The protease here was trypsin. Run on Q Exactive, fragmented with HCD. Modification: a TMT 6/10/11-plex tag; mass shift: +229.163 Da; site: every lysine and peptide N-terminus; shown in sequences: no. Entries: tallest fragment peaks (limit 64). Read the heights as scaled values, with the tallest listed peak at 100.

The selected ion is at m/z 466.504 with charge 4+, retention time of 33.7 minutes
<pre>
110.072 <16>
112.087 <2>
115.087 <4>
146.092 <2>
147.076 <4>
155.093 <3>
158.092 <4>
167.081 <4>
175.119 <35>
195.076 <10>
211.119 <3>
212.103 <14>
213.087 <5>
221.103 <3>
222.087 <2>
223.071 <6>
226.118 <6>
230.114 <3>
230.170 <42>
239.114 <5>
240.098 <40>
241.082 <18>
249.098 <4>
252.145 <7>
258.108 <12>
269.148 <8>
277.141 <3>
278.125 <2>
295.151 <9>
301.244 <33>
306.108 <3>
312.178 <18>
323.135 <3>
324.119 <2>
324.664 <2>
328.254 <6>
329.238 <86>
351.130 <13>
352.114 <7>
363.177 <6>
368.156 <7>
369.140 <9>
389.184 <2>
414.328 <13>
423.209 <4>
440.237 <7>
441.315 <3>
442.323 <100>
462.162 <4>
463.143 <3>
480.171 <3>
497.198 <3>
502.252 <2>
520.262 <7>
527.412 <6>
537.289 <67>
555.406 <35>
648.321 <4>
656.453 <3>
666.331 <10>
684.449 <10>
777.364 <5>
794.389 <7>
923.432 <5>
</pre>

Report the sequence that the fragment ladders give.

The precursor appears at m/z 466.504 with charge 4+; its neutral mass is 1861.987 Da.

y ladder as read from the C-terminus, with water plus a proton (19.018) as the base:
y1 175.119: +156.101 = R
y2 312.178: +137.059 = H
y3 440.237: +128.059 = Q
y4 537.289: +97.052 = P
y5 666.331: +129.042 = E
y6 794.389: +128.058 = Q
y7 923.432: +129.043 = E
Subtracting the last y ion from MH+: 939.56 = a gap, left open

The b ladder begins at 1.007 (a proton) and is read from the N-terminus:
b1 329.238: +328.231 = V with the terminal +229.16
b2 442.323: +113.085 = L/I
b3 555.406: +113.083 = L/I
b4 684.449: +129.043 = E

Given the precursor mass, the b ion at 684.449 and the y ion at 923.432 break bonds that are 256.12 apart: perhaps Q + Q

That gives VLLE[256.12 Da]EQEPQHR; these steps do not settle the rest. Leu and Ile weigh the same, so both are written L.

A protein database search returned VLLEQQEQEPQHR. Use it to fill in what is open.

- QQ: calculated 256.117, observed 256.12
The peptide's calculated mass is 1861.985 Da.

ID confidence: almost certain, 99%
Interpreted peaks: 175.119 [y1]; 312.178 [y2]; 440.237 [y3]; 537.289 [y4]; 269.148 [y4 2+]; 666.331 [y5]; 794.389 [y6]; 923.432 [y7]; 329.238 [b1]; 442.323 [b2]; 555.406 [b3]; 684.449 [b4]; 158.092 [y1-NH3]; 295.151 [y2-NH3]; 423.209 [y3-NH3]; 520.262 [y4-NH3]; 648.321 [y5-H2O]; 324.664 [y5-H2O 2+]; 777.364 [y6-NH3]; 389.184 [y6-NH3 2+]; 301.244 [a1]; 414.328 [a2]; 527.412 [a3]; 656.453 [a4]; 226.118 [int(PQ)]; 230.114 [int(EQ-CO)]; 240.098 [int(EQ-H2O)]; 258.108 [int(EQ)]; 363.177 [int(PQH)]; 110.072 [imm(H)]; 112.087 [imm(R-NH3)]; 230.170 [intact tag]